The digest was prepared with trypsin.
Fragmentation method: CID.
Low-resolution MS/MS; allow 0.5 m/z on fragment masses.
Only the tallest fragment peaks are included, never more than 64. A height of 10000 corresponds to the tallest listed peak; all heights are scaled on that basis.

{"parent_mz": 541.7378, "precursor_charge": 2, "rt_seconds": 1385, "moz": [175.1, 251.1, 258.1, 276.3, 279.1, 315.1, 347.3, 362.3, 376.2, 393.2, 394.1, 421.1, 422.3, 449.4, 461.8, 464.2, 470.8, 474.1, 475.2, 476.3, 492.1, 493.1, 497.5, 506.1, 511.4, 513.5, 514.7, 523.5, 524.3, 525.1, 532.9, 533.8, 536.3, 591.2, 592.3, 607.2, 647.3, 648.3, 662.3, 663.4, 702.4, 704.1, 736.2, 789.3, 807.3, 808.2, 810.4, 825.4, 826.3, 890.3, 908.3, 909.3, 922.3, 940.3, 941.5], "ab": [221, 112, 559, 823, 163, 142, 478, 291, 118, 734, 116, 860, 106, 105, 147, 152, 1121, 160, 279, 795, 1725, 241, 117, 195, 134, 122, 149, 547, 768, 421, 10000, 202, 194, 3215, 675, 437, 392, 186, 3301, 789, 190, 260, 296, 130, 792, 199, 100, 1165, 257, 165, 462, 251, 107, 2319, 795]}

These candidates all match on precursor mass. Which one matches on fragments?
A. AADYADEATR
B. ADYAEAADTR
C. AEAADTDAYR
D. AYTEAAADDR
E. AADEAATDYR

Candidate A: AADYADEATR.

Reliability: 90%
Assigned peaks:
  175.1 y1
  276.3 y2
  347.3 y3
  476.3 y4
  591.2 y5
  662.3 y6
  825.4 y7
  940.3 y8
  470.8 y8(2+)
  421.1 b4
  492.1 b5
  607.2 b6
  736.2 b7
  807.3 b8
  908.3 b9
  393.2 a4
  532.9 parent-18(2+)
  493.1 b5 13C
  592.3 y5 13C
  663.4 y6 13C
  808.2 b8 13C
  826.3 y7 13C
  909.3 b9 13C
  941.5 y8 13C